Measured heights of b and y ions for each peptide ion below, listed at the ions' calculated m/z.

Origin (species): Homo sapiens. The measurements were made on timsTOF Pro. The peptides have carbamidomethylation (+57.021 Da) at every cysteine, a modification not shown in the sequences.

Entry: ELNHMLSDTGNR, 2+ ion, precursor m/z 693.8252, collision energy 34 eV
<peaks>
1) 447.231 (Intensität 57) <y4>
2) 494.236 (Intensität 47) <b4>
3) 562.258 (Intensität 59) <y5>
4) 649.290 (Intensität 37) <y6>
5) 738.360 (Intensität 75) <b6>
6) 762.374 (Intensität 50) <y7>
7) 893.415 (Intensität 100) <y8>
8) 940.419 (Intensität 57) <b8>
9) 1030.474 (Intensität 57) <y9>
</peaks>

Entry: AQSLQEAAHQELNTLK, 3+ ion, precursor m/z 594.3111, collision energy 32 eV
<peaks>
1) 260.197 (Intensität 99) <y2>
2) 287.135 (Intensität 100) <b3>
3) 475.287 (Intensität 44) <y4>
4) 491.769 (Intensität 65) <y8 2+>
5) 527.288 (Intensität 86) <y9 2+>
6) 528.278 (Intensität 78) <b5>
7) 588.372 (Intensität 50) <y5>
8) 627.328 (Intensität 48) <y11 2+>
9) 691.357 (Intensität 83) <y12 2+>
10) 728.357 (Intensität 82) <b7>
11) 747.899 (Intensität 70) <y13 2+>
12) 791.415 (Intensität 87) <y14 2+>
13) 845.473 (Intensität 72) <y7>
14) 982.532 (Intensität 35) <y8>
15) 1053.569 (Intensität 6) <y9>
16) 1124.606 (Intensität 48) <y10>
</peaks>

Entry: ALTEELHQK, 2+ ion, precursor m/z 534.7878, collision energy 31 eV
<peaks>
1) 286.176 (Intensität 100) <b3>
2) 412.230 (Intensität 63) <y3>
3) 654.357 (Intensität 56) <y5>
4) 783.400 (Intensität 37) <y6>
5) 884.447 (Intensität 67) <y7>
6) 922.463 (Intensität 70) <b8>
</peaks>

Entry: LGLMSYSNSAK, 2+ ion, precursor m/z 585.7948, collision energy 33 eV
<peaks>
1) 284.197 (Intensität 98) <b3>
2) 506.257 (Intensität 78) <y5>
3) 669.320 (Intensität 82) <y6>
4) 756.352 (Intensität 59) <y7>
5) 887.393 (Intensität 79) <y8>
6) 1000.477 (Intensität 100) <y9>
7) 1057.498 (Intensität 49) <y10>
</peaks>